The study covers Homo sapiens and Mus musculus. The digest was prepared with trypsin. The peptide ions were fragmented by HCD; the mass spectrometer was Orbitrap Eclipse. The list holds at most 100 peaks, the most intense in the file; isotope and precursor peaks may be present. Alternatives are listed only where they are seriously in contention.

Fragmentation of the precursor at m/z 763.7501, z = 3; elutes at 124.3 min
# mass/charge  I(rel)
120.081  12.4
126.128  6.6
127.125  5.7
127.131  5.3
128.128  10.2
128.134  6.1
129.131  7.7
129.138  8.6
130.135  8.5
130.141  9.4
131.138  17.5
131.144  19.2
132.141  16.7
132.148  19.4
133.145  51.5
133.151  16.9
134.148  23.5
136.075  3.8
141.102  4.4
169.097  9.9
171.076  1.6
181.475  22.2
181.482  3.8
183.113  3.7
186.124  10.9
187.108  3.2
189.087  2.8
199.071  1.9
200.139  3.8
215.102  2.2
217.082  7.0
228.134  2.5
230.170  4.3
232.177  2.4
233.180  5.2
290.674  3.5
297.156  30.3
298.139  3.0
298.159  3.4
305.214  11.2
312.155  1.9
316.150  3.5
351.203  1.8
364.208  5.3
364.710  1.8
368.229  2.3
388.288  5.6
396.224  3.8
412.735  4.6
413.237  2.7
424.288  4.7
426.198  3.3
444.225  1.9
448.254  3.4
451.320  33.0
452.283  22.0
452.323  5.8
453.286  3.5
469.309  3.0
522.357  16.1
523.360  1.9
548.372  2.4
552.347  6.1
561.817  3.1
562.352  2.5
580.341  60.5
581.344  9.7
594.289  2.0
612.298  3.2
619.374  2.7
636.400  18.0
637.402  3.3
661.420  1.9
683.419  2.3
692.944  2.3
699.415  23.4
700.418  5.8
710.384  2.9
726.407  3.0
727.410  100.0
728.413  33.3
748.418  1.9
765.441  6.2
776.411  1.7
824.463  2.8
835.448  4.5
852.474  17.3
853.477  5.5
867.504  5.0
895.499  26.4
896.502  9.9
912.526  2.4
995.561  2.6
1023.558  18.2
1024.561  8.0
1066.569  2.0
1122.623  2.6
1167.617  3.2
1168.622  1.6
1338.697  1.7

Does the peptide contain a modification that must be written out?
Yes. Modification list: a TMTpro tag on the N-terminus and a TMTpro tag on K15.

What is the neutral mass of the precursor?
Multiplying (m/z − 1.00728) by 3 gives a neutral mass of 2288.228 Da.

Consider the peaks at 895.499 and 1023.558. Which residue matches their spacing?
The gap comes to 128.059. The residue that fits is glutamine (Q), residue mass 128.059.

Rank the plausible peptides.
  [+304.2071]-FQFPAQVTDVSENAK[+304.2071] (very strong)

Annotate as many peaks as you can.
immonium F 120.08 | tag reporter 126.13 | tag reporter 127.13 | tag reporter 127.13 | tag reporter 128.13 | tag reporter 128.13 | tag reporter 129.13 | tag reporter 129.14 | tag reporter 130.14 | tag reporter 130.14 | tag reporter 131.14 | tag reporter 131.14 | tag reporter 132.14 | tag reporter 132.15 | tag reporter 133.15 | tag reporter 133.15 | tag reporter 134.15 | internal PA-28 141.10 | internal PA 169.10 | internal VS 187.11 | internal TD-28 189.09 | internal TD-18 199.07 | internal QV-28 200.14 | internal DV 215.10 | internal TD 217.08 | internal QV 228.13 | internal PAQ 297.16 | internal VTD-18 298.14 | internal PAQ iso1 298.16 | cleaved tag 305.21 | internal VTD 316.15 | internal PAQV 396.22 | a1 424.29 | internal QFPA 444.23 | y1 451.32 | b1 452.28 | y1 iso1 452.32 | b1 iso1 453.29 | y2 522.36 | y2 iso1 523.36 | a2 552.35 | b2 580.34 | b2 iso1 581.34 | internal PAQVTD 612.30 | y3-17 619.37 | y3 636.40 | y3 iso1 637.40 | a3 699.42 | a3 iso1 700.42 | b3-17 710.38 | b3 727.41 | b3 iso1 728.41 | y4-17 748.42 | y4 765.44 | b4 824.46 | y5-17 835.45 | y5 852.47 | y5 iso1 853.48 | a5 867.50 | b5 895.50 | b5 iso1 896.50 | a6 995.56 | b6 1023.56 | b6 iso1 1024.56 | y7 1066.57 | b7 1122.62 | y8 1167.62 | y8 iso1 1168.62 | b9 1338.70

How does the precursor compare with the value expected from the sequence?
Calculated m/z: 763.7505; error: -0.6 ppm.